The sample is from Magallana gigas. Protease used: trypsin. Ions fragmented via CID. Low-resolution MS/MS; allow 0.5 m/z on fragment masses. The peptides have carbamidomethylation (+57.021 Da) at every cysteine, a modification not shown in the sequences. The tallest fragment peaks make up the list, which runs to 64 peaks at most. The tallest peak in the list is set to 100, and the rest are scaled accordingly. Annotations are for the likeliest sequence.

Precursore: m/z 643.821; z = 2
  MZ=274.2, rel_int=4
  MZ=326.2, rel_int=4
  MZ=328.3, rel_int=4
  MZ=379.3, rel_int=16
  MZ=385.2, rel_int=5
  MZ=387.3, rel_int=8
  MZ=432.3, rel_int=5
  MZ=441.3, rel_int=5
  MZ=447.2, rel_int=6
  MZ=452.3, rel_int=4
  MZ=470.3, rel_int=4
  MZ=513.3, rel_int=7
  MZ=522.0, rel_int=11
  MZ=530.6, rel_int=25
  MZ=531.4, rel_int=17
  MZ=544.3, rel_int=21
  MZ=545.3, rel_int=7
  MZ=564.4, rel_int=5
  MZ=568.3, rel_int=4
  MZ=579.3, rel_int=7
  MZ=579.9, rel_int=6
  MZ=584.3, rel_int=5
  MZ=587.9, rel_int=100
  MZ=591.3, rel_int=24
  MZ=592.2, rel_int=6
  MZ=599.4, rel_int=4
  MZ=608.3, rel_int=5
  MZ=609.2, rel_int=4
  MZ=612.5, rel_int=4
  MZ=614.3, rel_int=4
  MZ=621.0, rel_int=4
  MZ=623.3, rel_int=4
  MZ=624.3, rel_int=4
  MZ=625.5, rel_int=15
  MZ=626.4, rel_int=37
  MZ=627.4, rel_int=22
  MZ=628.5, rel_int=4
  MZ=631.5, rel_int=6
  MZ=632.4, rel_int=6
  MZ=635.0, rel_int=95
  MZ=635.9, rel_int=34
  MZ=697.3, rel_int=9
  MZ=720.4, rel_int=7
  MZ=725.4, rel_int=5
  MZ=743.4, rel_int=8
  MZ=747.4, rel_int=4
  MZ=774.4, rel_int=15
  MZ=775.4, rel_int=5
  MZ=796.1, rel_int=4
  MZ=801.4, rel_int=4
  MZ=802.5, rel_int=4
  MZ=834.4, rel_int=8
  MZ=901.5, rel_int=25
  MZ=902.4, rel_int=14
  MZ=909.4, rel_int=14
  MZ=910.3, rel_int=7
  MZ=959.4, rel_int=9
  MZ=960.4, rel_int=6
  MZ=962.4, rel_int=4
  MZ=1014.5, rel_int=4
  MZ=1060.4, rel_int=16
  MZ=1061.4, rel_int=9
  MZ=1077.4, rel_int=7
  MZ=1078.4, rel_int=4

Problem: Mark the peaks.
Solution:
  635.0 parent-H2O^2
  530.6 y9^2
  544.3 y4
  1060.4 y9
  774.4 y6
  902.4 y7
  522.0 y9-H2O^2
  1061.4 y9 13C
  959.4 y8
  743.4 b7
  545.3 y4 13C
  513.3 b5
  447.2 y3
  725.4 b7-H2O
  385.2 b4
  775.4 y6 13C
  624.3 b6-H2O
  328.3 b3

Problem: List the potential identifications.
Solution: LLTGQETPHYQ, probability 99%

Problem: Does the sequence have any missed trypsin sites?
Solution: Zero.

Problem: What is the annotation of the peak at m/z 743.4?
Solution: m/z 743.4 represents b7, namely the first 7 residues (LLTGQET), charge 1+.

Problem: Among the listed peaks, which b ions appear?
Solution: b3, b4, b5 and b7.

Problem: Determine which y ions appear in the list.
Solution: y3, y4, y6, y7, y8 and y9.